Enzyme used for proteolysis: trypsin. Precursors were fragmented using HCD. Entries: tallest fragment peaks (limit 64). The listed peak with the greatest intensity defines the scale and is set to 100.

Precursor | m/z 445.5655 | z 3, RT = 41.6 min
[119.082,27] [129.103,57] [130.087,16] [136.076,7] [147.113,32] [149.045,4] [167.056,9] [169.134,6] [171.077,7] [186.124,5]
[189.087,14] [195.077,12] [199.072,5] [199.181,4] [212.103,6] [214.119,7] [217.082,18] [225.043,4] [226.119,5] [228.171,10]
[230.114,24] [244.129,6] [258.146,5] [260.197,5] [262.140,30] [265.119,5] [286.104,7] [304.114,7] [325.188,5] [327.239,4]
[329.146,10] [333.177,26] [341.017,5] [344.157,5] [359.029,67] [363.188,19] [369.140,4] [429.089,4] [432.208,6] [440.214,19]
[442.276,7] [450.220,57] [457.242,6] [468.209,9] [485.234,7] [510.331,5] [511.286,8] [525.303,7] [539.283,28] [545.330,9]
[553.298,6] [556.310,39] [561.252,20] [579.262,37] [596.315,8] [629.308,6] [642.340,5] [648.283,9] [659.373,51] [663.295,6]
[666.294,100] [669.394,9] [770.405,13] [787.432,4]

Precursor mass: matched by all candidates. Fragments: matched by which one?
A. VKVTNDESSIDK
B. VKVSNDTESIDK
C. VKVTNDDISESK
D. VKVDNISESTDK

(D)

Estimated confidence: near certain, 99%
Fragment matches:
  129.10 y1-H2O
  130.09 y1-NH3
  147.11 y1
  171.08 internal ST-H2O
  189.09 internal ST
  199.07 internal SE-H2O
  217.08 internal SE
  228.17 b2
  244.13 y2-H2O
  262.14 y2
  286.10 internal SES-H2O
  304.11 internal SES
  327.24 b3
  329.15 internal VDN
  363.19 y3
  432.21 y4-H2O
  450.22 y4
  457.24 internal KVDN
  539.28 b5-NH3
  556.31 b5
  561.25 y5-H2O
  579.26 y5
  648.28 y6-H2O
  666.29 y6
  669.39 b6
Probably mixed in: TQNVLGEK/2 at m/z 444.74, with b2 230.11, y3 333.18, b3 344.16, y5 545.33, y6 659.37, y7 787.43